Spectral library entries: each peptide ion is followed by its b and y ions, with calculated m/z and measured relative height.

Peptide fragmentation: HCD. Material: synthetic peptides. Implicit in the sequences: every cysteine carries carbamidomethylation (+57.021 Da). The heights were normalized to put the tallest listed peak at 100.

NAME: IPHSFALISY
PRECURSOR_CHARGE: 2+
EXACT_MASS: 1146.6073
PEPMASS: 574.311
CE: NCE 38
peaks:
182.08  100 [y1+]
211.14  2 [b2+]
269.11  81 [y2+]
348.20  11 [b3+]
435.24  6 [b4+]
582.30  5 [b5+]
653.34  77 [b6+]
766.42  45 [b7+]
879.51  5 [b8+]

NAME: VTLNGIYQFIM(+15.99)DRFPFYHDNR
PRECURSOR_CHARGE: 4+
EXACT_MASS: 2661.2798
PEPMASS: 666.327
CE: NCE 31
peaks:
175.12  6 [y1+]
201.12  50 [b2+]
271.13  6 [y4++]
289.16  68 [y2+]
314.21  2 [b3+]
352.66  5 [y5++]
404.19  9 [y3+]
428.25  3 [b4+]
474.72  7 [y7++]
485.27  3 [b5+]
541.25  13 [y4+]
542.92  3 [y12+++]
591.94  9 [y13+++]
626.30  26 [y9++]
634.63  6 [y14+++]
683.82  10 [y10++]
688.98  22 [y15+++]
704.31  12 [y5+]
726.68  3 [y16+++]
745.69  7 [y17+++]
757.34  28 [y11++]
761.42  4 [b7+]
783.70  2 [y18+++]
813.88  38 [y12++]
851.38  5 [y6+]
887.41  87 [y13++]
948.43  13 [y7+]
951.44  45 [y14++]
1032.97  100 [y15++]
1089.51  7 [y16++]
1095.50  5 [y8+]
1118.03  15 [y17++]
1175.05  11 [y18++]

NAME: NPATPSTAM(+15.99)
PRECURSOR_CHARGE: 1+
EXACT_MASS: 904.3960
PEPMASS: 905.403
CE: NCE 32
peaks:
166.05  11 [y1+]
212.10  26 [b2+]
237.09  10 [y2+]
283.14  19 [b3+]
338.14  9 [y3+]
384.19  23 [b4+]
425.17  4 [y4+]
522.22  100 [y5+]
623.27  14 [y6+]
669.32  2 [b7+]
791.36  7 [y8+]

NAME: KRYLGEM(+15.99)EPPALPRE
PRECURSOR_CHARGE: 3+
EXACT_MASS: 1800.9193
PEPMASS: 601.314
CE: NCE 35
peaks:
148.06  9 [y1+]
285.20  2 [b2+]
341.70  34 [y6++]
374.21  5 [b6++]
390.22  69 [y7++]
401.21  17 [y3+]
447.73  11 [b7++]
512.25  12 [b8++]
514.30  21 [y4+]
560.78  9 [b9++]
561.35  5 [b4+]
585.34  20 [y5+]
609.30  1 [b10++]
618.37  5 [b5+]
682.39  100 [y6+]
747.41  18 [b6+]
779.44  76 [y7+]
894.45  5 [b7+]
908.48  5 [y8+]
1023.49  13 [b8+]